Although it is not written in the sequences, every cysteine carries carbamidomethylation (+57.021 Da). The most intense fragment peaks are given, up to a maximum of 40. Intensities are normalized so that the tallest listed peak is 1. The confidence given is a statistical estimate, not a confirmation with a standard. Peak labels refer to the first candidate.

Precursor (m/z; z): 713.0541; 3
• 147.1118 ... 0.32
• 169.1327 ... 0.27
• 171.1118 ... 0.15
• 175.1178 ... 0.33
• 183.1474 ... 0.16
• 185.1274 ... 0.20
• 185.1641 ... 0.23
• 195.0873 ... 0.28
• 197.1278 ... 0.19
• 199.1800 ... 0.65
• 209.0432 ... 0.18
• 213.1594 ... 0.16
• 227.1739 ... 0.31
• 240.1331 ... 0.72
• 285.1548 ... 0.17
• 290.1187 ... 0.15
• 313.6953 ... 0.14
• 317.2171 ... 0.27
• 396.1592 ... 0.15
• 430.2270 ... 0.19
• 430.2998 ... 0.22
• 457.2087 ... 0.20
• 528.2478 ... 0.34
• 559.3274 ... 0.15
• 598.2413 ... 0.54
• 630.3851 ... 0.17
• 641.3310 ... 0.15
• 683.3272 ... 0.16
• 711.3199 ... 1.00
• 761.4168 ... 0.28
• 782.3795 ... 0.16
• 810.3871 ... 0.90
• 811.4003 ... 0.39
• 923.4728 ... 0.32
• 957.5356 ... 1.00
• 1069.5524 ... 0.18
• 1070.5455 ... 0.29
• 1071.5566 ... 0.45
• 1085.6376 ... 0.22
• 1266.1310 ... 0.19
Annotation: 147.11 (y1) | 169.13 (int PV-CO) | 171.11 (int IG) | 185.13 (int AL) | 185.16 (int LV-CO) | 195.09 (b2) | 197.13 (int PV) | 213.16 (int LV) | 317.22 (y3) | 396.16 (b4) | 430.30 (y4) | 457.21 (int PVME) | 528.25 (int PVMEA) | 598.24 (b6) | 630.39 (y6) | 641.33 (int PVMEAI) | 683.33 (a7) | 711.32 (b7) | 761.42 (y7) | 810.39 (b8) | 923.47 (b9) | 957.54 (y9) | 1085.64 (y10)
Peptide matches: {"HGNSMALVIEKPVMEAIGIK": 0.99}
Protein: SpoVT-AbrB domain-containing protein (NITMOv2_0897, A0A0K2G9Q7); Location: 8-27; Species: Nitrospira moscoviensis; Observed mass: 2136.140 Da; Order not shown by the fragments: H1-G2, N3-S4, M5-A6, P12-V13, E15-A16, G18-I19

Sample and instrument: Organism(s): Nitrospira moscoviensis. Conditions of this sample: run type: fraction series; strain: M-1; genome: NZ_CP011801.1; material: cells; medium: NOB mineral salts medium with nitrite; setting: membrane bioreactor, steady state; extract: soluble protein fraction, high pH reversed-phase fractionated; fraction: high pH fraction 6. The proteins were cleaved with trypsin. The instrument used was Q Exactive.